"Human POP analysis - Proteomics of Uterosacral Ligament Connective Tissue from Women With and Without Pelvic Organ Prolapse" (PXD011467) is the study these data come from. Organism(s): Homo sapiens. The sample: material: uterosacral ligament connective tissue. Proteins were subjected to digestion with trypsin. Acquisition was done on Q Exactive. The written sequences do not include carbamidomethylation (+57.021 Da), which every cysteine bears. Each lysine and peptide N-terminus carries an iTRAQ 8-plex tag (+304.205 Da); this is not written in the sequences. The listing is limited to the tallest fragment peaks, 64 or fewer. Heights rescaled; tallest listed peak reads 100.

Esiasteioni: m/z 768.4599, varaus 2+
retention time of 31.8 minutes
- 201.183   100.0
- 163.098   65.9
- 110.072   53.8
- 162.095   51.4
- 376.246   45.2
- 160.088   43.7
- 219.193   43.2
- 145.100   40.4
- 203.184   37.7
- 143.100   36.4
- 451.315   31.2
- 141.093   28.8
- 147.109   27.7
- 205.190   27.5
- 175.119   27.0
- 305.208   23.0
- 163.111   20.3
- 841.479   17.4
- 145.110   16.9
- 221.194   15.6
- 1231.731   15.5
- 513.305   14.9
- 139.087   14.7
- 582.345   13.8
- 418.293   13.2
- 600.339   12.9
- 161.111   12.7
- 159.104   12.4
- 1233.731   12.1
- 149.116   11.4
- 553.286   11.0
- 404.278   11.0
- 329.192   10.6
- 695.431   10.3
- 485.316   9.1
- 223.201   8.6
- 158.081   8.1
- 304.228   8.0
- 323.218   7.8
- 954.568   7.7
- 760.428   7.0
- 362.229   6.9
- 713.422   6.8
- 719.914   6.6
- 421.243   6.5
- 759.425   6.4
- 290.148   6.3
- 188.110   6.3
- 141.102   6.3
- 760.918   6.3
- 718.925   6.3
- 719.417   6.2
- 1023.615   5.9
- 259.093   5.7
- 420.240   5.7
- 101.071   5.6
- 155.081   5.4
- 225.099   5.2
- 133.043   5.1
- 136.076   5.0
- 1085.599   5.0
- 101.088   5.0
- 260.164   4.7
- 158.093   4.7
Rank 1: AHSIQIMK (0.99)
Chemical formula: C54[13C]14H118N18[15N]2O17S
Precursor mass error: -4.1 ppm
Share of listed intensity explained: 21%
Bonds covered: 7 of 7
Protein's organism: Homo sapiens
Stretches of unproven order: none
Annotation:
- imm(H), 110.072
- b1, 376.246
- y1, 451.315
- b5, 841.479
- b2, 513.305
- b3, 600.339
- y3, 695.431
- a2, 485.316
- b6, 954.568
- b4, 713.422
- b5++, 421.243
- y6, 1023.615
- imm(Q), 101.071
- b7, 1085.599